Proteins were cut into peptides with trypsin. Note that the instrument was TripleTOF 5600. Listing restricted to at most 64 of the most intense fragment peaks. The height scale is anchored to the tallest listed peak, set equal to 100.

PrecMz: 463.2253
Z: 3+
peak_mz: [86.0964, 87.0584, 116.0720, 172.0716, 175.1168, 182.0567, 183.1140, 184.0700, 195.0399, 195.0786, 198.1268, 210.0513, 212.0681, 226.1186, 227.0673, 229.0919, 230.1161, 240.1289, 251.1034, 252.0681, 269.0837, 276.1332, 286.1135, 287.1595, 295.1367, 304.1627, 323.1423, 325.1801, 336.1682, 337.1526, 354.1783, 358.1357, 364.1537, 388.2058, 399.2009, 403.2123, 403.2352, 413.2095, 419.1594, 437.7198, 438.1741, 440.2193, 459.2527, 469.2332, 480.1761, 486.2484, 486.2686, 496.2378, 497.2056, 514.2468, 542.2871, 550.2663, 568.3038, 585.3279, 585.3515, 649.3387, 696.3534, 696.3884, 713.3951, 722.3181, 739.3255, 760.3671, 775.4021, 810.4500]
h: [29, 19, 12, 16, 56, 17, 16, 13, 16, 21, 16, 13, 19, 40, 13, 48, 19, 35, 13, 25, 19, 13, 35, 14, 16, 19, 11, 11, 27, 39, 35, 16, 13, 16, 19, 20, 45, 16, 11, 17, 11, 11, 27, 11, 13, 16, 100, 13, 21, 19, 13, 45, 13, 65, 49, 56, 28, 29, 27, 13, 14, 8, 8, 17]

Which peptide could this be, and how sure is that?
1. NNGIDPQVM(+15.99)VER (confidence 99%)

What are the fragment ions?
175.1168 = y1, 304.1627 = y2, 403.2352 = y3, 550.2663 = y4, 649.3387 = y5, 437.7198 = y7^2, 229.0919 = b2, 286.1135 = b3, 399.2009 = b4, 739.3255 = b7, 486.2686 = y4-CH4SO, 713.3951 = y6-CH4SO, 760.3671 = y6-NH3, 810.4500 = y7-CH4SO, 212.0681 = b2-NH3, 269.0837 = b3-NH3, 497.2056 = b5-NH3, 722.3181 = b7-NH3, 86.0964 = imm L/I

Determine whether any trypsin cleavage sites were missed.
There are none.

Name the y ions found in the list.
y1, y2, y3, y4, y5 and y7.

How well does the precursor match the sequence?
A theoretical m/z of 463.2260 puts the error at -1.5 ppm.